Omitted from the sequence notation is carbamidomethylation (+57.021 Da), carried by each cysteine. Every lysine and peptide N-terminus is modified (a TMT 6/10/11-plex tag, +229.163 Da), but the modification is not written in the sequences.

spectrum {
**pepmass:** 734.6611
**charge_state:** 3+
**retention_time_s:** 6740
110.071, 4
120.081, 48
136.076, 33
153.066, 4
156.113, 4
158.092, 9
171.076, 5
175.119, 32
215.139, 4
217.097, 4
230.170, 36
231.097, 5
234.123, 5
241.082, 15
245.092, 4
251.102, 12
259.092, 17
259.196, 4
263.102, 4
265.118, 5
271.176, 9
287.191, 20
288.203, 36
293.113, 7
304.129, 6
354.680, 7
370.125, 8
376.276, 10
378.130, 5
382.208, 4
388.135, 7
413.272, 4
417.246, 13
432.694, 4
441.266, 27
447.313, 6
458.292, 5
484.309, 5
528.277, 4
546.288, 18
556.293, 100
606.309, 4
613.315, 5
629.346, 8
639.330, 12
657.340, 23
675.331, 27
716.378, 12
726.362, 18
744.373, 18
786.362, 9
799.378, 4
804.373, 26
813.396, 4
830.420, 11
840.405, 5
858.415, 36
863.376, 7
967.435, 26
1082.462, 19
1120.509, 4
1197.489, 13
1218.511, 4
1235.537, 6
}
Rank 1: GPGDTSNFDDYEEEEIR
Conf.: high
Not ruled out: none in contention
Modified residues: only the fixed ones; Molecular formula: C90[13C]4H137N22[15N]O38; Precursor mass error: +0.7 ppm; Backbone bonds with an ion: 15 of 16; Protein match: cAMP-dependent protein kinase catalytic subunit alpha (PRKACA, P36887); Residues: 321-337; Neutral mass: 2200.961 Da; Residues the ladder does not order: P2-G3
Matched peaks:
immonium F 120.08
immonium Y 136.08
y1-NH3 158.09
y1 175.12
intact tag 230.17
internal EE-CO 231.10
internal EE-H2O 241.08
internal EE 259.09
a1 259.20
internal FD 263.10
internal YE-CO 265.12
y2-NH3 271.18
b1 287.19
y2 288.20
internal YE 293.11
internal EEE-H2O 370.13
internal FDD 378.13
internal EEE 388.14
a3 413.27
y3 417.25
b3 441.27
y4-H2O 528.28
y4 546.29
b4 556.29
a5 629.35
b5-H2O 639.33
b5 657.34
y5 675.33
a6 716.38
b6-H2O 726.36
b6 744.37
y6-H2O 786.36
y6 804.37
a7 830.42
b7-H2O 840.41
b7 858.42
y7 967.44
y8 1082.46
b9 1120.51
y9 1197.49
b10-NH3 1218.51
b10 1235.54

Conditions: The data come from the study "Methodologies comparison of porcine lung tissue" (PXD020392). In terms of species, the sample is from Sus scrofa domesticus. Sample details: material: lung tissue; tmt mix: control and hydrogen sulfide inhalation lung samples; fraction: fraction 4. The proteins underwent trypsin digestion. The mass spectrometer used was Orbitrap Fusion Lumos, with HCD as the fragmentation method.